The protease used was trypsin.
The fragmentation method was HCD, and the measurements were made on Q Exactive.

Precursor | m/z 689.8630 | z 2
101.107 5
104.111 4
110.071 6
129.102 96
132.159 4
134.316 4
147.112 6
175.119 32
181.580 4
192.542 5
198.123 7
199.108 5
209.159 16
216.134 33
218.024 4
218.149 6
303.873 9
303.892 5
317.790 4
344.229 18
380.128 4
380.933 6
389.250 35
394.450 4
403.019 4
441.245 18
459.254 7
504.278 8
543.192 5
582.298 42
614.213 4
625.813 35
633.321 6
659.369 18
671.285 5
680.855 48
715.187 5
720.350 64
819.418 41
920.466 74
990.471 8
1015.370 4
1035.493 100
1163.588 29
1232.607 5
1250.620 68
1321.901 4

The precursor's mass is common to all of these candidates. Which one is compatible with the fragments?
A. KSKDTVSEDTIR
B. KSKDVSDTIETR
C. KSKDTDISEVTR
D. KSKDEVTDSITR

Answer: A

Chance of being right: 99%
Marked peaks: 1035.493 = y9, 920.466 = y8, 1250.620 = y11, 720.350 = y6, 680.855 = precursor-18^2+, 582.298 = y10^2+, 819.418 = y7, 625.813 = y11^2+, 389.250 = y3, 216.134 = b2, 175.119 = y1, 1163.588 = y10, 441.245 = b4-18, 659.369 = b6, 344.229 = b3, 990.471 = b9, 504.278 = y4, 459.254 = b4, 198.123 = b2-18, 633.321 = y5, 1232.607 = y11-18, 199.108 = b2-17, 101.107 = a1